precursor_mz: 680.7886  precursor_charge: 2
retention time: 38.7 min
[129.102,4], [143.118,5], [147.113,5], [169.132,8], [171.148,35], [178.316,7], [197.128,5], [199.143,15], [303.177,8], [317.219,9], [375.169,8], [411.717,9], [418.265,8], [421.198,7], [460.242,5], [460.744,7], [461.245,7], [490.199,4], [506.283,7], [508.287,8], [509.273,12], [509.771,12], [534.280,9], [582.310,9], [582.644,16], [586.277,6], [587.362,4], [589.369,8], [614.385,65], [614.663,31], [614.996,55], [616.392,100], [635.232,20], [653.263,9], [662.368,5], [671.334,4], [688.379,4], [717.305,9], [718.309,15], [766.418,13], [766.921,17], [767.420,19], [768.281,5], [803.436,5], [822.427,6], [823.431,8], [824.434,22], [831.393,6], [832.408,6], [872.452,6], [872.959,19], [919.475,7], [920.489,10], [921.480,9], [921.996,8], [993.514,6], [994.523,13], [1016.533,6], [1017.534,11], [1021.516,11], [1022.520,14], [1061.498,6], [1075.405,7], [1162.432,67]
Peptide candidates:
#1 VVSGSYDYDC(nem)K: 0.99
Modified residues: N-ethylmaleimide on C10 | Formula: C59H85N13O22S | Calculated monoisotopic mass: 1359.5653 Da | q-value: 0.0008 | Neutral mass: 1359.563 Da | Stretches of unproven order: G4-Y6
Peak assignments:
147.113,y(1)
375.169,y(2)
490.199,y(3)
653.263,y(4)
768.281,y(5)
1075.405,y(8)
1162.432,y(9)
199.143,b(2)
129.102,y(1)-H2O
171.148,a(2)

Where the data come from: The study's record names Yarrowia lipolytica and Rhodotorula toruloides. Sample conditions: strain: IFO0880; material: cells; method: label-free data-dependent acquisition, Orbitrap Fusion Lumos. The protease used was trypsin. Precursor fragmentation: HCD.